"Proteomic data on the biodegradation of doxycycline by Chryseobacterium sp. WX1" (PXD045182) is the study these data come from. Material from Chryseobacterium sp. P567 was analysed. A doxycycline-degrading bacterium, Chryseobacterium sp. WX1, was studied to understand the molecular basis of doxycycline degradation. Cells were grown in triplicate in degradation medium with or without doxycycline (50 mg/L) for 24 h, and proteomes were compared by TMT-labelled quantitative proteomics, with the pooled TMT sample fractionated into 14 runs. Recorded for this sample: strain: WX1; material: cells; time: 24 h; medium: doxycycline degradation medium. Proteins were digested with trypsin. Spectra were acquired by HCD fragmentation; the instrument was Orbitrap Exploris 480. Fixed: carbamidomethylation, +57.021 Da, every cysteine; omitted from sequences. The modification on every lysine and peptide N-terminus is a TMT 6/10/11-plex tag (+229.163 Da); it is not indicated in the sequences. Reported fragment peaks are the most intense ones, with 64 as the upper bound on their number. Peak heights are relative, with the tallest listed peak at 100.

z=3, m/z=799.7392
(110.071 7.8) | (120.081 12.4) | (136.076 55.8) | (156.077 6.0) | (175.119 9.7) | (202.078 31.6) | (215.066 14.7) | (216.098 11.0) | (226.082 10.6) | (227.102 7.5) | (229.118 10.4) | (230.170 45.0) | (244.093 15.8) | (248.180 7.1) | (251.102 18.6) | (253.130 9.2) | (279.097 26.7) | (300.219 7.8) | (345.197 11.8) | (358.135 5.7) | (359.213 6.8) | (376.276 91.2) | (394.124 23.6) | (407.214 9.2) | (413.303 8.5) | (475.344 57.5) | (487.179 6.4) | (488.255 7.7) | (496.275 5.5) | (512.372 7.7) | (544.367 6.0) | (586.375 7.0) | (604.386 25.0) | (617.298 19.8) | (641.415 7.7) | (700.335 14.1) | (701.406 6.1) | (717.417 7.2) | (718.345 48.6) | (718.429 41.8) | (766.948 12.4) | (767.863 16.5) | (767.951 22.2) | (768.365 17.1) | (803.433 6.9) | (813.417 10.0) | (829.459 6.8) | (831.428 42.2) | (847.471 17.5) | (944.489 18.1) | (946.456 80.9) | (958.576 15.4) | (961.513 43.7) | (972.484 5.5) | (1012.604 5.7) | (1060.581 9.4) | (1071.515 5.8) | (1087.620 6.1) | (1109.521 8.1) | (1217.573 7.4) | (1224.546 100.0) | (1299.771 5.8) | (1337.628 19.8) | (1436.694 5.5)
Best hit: EEETIDYDLVNENEVK [firm, 99%]
Mods: only the fixed ones | Molecular formula: C98[13C]8H167N21[15N]2O39 | Calculated mass: 2396.2001 Da | Precursor mass error: -1.8 ppm | Intensity explained: 76% | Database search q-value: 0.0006 | Neutral mass: 2396.196 Da | Residues the ladder does not order: none
Assignments: imm Y at 136.076 | int(NE-CO) at 216.098 | int(NE-H2O) at 226.082 | int(ID) at 229.118 | intact tag at 230.170 | int(NE) at 244.093 | int(DY-CO) at 251.102 | int(DY) at 279.097 | int(NEN) at 358.135 | b1 at 359.213 | y1 at 376.276 | int(DYD) at 394.124 | y2 at 475.344 | int(NENE) at 487.179 | b2 at 488.255 | y3-H2O at 586.375 | y3 at 604.386 | b3 at 617.298 | b4-H2O at 700.335 | y4-NH3 at 701.406 | b4 at 718.345 | y4 at 718.429 | a5 at 803.433 | b5-H2O at 813.417 | y5-H2O at 829.459 | b5 at 831.428 | y5 at 847.471 | y6-NH3 at 944.489 | b6 at 946.456 | y6 at 961.513 | y7 at 1060.581 | b7 at 1109.521 | b8 at 1224.546 | b9 at 1337.628 | b10 at 1436.694